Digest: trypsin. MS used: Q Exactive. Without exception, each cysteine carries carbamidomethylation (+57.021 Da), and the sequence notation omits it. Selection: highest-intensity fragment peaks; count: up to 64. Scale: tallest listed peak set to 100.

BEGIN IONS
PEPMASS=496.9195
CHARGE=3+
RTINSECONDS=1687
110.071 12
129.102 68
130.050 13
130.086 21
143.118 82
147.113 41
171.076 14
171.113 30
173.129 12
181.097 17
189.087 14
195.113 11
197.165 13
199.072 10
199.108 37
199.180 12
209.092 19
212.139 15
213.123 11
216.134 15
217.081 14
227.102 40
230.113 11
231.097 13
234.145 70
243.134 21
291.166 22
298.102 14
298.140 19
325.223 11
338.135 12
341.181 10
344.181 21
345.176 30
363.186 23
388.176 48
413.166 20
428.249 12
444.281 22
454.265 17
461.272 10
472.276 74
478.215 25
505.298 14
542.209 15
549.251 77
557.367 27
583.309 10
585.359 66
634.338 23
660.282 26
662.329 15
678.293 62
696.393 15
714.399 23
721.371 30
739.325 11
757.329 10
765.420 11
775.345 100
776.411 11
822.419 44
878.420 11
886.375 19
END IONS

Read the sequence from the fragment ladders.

Precursor (3+) at m/z 496.9195: neutral mass 1487.737 Da.

With water plus a proton (19.018) as the starting point, the y ladder from the C-terminus reads:
y1 147.113: +128.095 = K
y2 234.145: +87.032 = S
y3 363.186: +129.041 = E
y4 478.215: +115.029 = D
y5 549.251: +71.036 = A
y6 678.293: +129.042 = E
y7 775.345: +97.052 = P
Delta (MH+ - last y): 713.40 = residues not identified by this step

b series, N-terminal end first, starting from the mass of a proton (1.007):
b? 472.276: +471.269 = residues not identified by this step
b? 585.359: +113.083 = L/I
b? 714.399: +129.040 = E

Result: <gap 471.269>LEPEADESK, incomplete where a mass is shown. I and L are not distinguished.

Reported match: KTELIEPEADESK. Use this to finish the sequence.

The gap of 471.269 is KTEL, calculated 471.269.
Total: 1487.736 Da calculated, 1487.737 Da from the precursor.

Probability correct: 0.99
Annotation:
147.113 y1
234.145 y2
363.186 y3
478.215 y4
549.251 y5
678.293 y6
775.345 y7
388.176 y7(2+)
472.276 b4
585.359 b5
714.399 b6
129.102 y1-H2O
130.086 y1-NH3
216.134 y2-H2O
345.176 y3-H2O
231.097 y4-NH3(2+)
660.282 y6-H2O
757.329 y7-H2O
886.375 y8-H2O
212.139 b2-H2O
213.123 b2-NH3
341.181 b3-H2O
454.265 b4-H2O
696.393 b6-H2O
444.281 a4
557.367 a5
189.087 ES-CO internal
199.072 ES-H2O internal
199.108 EP-CO internal
209.092 EP-H2O internal
217.081 ES internal
227.102 EP internal
243.134 EL internal
298.140 PEA internal
344.181 TEL internal
413.166 PEAD internal
542.209 PEADE internal